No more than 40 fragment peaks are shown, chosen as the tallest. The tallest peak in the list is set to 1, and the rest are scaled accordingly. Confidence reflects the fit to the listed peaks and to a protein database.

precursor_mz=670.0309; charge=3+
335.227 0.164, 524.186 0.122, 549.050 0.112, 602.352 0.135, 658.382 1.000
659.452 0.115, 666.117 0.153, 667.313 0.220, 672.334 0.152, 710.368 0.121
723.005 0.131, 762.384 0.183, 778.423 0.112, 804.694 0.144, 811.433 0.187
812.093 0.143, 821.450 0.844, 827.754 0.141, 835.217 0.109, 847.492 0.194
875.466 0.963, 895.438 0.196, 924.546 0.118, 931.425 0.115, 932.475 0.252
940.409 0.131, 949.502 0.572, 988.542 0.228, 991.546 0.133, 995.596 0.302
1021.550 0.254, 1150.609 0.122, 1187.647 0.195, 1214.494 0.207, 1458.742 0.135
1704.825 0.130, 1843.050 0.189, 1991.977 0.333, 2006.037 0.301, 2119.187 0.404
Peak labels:
658.382 → y6
821.450 → y7 +Y
949.502 → y8 +Q
762.384 → b6
875.466 → b7 +I
988.542 → b8 +I
1187.647 → b10 +AQ
811.433 → b14^2+
932.475 → y8-NH3
924.546 → b8-CH4SO
995.596 → b9-CH4SO
Peptide candidates:
  LKEM[+15.9949]FPIIAQYGDVLVR, probability 90%
Mods: oxidation on M4
Calculated mass: 2007.0863 Da
Bond coverage: 7 of 16
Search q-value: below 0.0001
From protein: Cytochrome P450 3A5 (CYP3A5, P20815)
Location: 142-158
Species: Homo sapiens
Stretches of unproven order: L1-P6, G12-V14, L15-R17

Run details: Origin (species): Homo sapiens. Experimental condition: material: esophageal biopsy. Proteins were proteolysed with trypsin. Instrument | timsTOF Pro 2.